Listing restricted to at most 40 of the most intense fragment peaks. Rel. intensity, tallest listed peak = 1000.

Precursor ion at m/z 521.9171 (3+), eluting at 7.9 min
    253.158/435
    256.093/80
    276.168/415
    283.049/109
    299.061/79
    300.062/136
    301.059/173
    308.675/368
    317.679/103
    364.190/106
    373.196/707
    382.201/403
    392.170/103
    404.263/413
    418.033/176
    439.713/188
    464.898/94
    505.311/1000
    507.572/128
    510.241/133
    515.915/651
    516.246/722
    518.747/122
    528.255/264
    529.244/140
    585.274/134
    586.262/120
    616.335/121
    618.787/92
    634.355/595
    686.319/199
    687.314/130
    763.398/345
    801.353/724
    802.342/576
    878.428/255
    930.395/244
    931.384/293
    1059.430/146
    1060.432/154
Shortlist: {"GNRAEGTDEETKTR": "firm"}
Modified residues: none | Matched intensity: 80% | Bonds covered: 10 of 13 | Neutral mass: 1562.729 Da | Order not shown by the fragments: G1-N2, A4-E5, T13-R14
Fragment assignments:
    253.158/435 (y4++)
    256.093/80 (none)
    276.168/415 (y2+)
    283.049/109 (none)
    299.061/79 (none)
    300.062/136 (none)
    301.059/173 (none)
    308.675/368 (y5-H2O++)
    317.679/103 (y5++)
    364.190/106 (none)
    373.196/707 (y6-H2O++)
    382.201/403 (y6++)
    392.170/103 (b8-H2O++)
    404.263/413 (y3+)
    418.033/176 (none)
    439.713/188 (y7++)
    464.898/94 (y12+++)
    505.311/1000 (y4+)
    507.572/128 (none)
    510.241/133 (b5-H2O+)
    515.915/651 (prec-H2O+++)
    516.246/722 (prec-NH3+++)
    518.747/122 (y9++)
    528.255/264 (b5+)
    529.244/140 (none)
    585.274/134 (b6+)
    586.262/120 (none)
    616.335/121 (y5-H2O+)
    618.787/92 (y11++)
    634.355/595 (y5+)
    686.319/199 (b7+)
    687.314/130 (none)
    763.398/345 (y6+)
    801.353/724 (b8+)
    802.342/576 (none)
    878.428/255 (y7+)
    930.395/244 (b9+)
    931.384/293 (none)
    1059.430/146 (b10+)
    1060.432/154 (b10+ isotope)

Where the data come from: Digestion was done with trypsin. Data were collected with HCD fragmentation on Orbitrap Exploris 480.